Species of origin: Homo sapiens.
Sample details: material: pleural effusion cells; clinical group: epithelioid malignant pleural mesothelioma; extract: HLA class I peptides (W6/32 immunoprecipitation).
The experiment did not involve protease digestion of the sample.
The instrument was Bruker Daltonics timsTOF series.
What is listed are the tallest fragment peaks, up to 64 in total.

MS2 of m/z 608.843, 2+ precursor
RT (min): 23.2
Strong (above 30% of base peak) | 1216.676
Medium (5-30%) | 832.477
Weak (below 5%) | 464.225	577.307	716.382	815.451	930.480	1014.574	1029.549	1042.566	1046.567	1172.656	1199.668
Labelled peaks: 464.225 = y4; 577.307 = y5; 832.477 = y7; 1046.567 = y9; 1042.566 = b10; 716.382 = y6-NH3; 815.451 = y7-NH3; 930.480 = y8-NH3; 1029.549 = y9-NH3; 1014.574 = a10; 1216.676 = precursor
Best candidate: AVVDVRIGMTR
Match probability: 99%
Modifications: none
Calculated monoisotopic mass: 1215.6758 Da
Share of listed intensity explained: 98%
Backbone bonds with an ion: 5 of 10
Measured neutral mass: 1215.671 Da
Order not fixed by the main ion series: A1-V2, V3-D4, V5-R6, G8-T10